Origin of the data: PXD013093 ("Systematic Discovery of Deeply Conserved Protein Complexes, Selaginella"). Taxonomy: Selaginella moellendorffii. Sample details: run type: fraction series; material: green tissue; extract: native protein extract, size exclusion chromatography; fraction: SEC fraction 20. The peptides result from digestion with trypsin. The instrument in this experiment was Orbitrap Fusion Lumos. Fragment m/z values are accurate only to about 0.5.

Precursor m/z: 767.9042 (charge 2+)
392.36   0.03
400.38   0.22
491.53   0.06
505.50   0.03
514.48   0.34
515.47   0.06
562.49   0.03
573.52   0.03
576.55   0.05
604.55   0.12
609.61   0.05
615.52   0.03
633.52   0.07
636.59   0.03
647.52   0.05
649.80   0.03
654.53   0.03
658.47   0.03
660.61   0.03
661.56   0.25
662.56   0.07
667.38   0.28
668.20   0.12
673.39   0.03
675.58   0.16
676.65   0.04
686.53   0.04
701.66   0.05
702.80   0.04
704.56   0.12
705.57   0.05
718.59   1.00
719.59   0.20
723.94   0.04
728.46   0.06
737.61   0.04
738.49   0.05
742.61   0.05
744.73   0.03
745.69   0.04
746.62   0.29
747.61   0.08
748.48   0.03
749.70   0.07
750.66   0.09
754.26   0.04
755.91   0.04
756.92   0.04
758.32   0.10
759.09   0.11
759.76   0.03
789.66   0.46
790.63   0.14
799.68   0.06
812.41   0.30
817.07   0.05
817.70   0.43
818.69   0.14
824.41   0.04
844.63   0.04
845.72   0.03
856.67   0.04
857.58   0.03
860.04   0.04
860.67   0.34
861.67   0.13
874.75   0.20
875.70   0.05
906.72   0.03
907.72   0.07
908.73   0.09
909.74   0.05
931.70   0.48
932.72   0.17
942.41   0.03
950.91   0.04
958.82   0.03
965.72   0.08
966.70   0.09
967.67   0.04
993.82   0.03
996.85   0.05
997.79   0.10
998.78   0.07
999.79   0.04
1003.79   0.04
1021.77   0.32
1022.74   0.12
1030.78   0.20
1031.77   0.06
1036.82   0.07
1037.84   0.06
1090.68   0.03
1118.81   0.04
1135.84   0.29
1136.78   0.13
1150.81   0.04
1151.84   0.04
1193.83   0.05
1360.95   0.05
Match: LDLYVAAAGFNPQR, probability 0.99
PTMs: none
Monoisotopic mass: 1533.7940 Da
Precursor mass error: -0.1 ppm
Share of listed intensity explained: 67%
Precursor neutral mass: 1533.794 Da
Order not fixed by the main ion series: L1-L3, P12-Q13
Matched peaks:
  400.38 y3
  505.50 b4
  514.48 y4
  515.47 y4 iso1
  576.55 a5
  604.55 b5
  647.52 a6
  661.56 y5
  662.56 y5 iso1
  675.58 b6
  676.65 b6 iso1
  718.59 y6
  719.59 y6 iso1
  746.62 b7
  747.61 b7 iso1
  759.09 p-H2O^2
  789.66 y7
  790.63 y7 iso1
  799.68 b8-H2O
  817.70 b8
  818.69 b8 iso1
  856.67 b9-H2O
  860.67 y8
  861.67 y8 iso1
  874.75 b9
  875.70 b9 iso1
  931.70 y9
  932.72 y9 iso1
  1003.79 b10-H2O
  1021.77 b10
  1022.74 b10 iso1
  1030.78 y10
  1031.77 y10 iso1
  1118.81 b11-NH3
  1135.84 b11
  1136.78 b11 iso1
  1193.83 y11
  1360.95 b13